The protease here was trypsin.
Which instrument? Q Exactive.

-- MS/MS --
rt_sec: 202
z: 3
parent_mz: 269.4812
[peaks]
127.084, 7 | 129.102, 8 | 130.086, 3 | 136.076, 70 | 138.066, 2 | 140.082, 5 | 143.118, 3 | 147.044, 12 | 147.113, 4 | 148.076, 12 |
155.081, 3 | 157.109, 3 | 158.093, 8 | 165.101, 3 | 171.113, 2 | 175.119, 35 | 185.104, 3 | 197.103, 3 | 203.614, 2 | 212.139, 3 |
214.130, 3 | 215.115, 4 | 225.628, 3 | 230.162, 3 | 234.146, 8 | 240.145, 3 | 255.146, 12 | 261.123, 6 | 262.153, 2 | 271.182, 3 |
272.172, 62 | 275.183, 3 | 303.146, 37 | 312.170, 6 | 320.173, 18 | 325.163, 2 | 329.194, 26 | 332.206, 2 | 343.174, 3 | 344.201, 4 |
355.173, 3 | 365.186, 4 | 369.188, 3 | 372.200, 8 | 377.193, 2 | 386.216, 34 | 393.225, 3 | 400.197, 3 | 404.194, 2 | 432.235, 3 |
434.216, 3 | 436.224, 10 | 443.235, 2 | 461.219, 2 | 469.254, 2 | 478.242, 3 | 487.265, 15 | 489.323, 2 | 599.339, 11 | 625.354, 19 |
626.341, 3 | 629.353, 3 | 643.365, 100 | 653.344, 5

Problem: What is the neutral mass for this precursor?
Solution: From (m/z − 1.00728) × 3 we get 805.422 Da.

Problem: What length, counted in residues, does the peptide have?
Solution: Residues: 7.

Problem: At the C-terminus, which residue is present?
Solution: Residue: arginine (R).

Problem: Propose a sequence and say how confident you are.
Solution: YRTGGPR (99%)

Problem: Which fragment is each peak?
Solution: 175.119 (y1) | 272.172 (y2) | 329.194 (y3) | 165.101 (y3^2+) | 386.216 (y4) | 487.265 (y5) | 643.365 (y6) | 320.173 (b2) | 478.242 (b4) | 157.109 (y1-H2O) | 158.093 (y1-NH3) | 255.146 (y2-NH3) | 312.170 (y3-NH3) | 369.188 (y4-NH3) | 469.254 (y5-H2O) | 625.354 (y6-H2O) | 626.341 (y6-NH3) | 303.146 (b2-NH3) | 404.194 (b3-NH3) | 461.219 (b4-NH3) | 393.225 (a3) | 155.081 (int GP) | 372.200 (int RTGG) | 136.076 (immonium Y)

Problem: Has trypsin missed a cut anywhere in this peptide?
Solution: The count is 1, after R2.